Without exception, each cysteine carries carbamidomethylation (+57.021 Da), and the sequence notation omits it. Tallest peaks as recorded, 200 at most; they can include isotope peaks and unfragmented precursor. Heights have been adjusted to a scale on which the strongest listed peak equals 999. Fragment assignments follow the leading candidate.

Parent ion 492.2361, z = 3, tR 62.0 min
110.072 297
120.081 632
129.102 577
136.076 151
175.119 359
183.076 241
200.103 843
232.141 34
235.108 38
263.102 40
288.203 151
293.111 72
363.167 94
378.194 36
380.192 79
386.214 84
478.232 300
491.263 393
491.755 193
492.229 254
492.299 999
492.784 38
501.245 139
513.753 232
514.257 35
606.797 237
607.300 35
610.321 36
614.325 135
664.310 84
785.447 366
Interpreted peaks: y1 at 175.119; y8++ at 478.232; y9++ at 513.753; y11++ at 606.797; y12++ at 664.310; b2 at 263.102; a2 at 235.108; immonium F at 120.081; y9++ 13C at 514.257; y11++ 13C at 607.300
Possible identities: {"FDSVAPPEDGERR": "90%"}
Chemical formula: C62H95N19O23 | Monoisotopic mass: 1473.6848 Da | Mass error: +1.1 ppm | Backbone bonds with an ion: 5 of 12 | Source protein: G domain-containing protein (PP_5134, Q88CP6) | Location: 181-193 | Protein's organism: Pseudomonas putida | Observed mass: 1473.686 Da | Residues the ladder does not order: S3-V4, P6-R12

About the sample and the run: Species sampled: Pseudomonas putida KT2440. Conditions of this sample: strain: PaW85 (KT2440 isogenic); material: whole cells; genotype: rluA deletion; medium: M9 glucose + casamino acids; time: mid-log phase. The sample was digested using trypsin. The mass spectrometer was LTQ Orbitrap XL.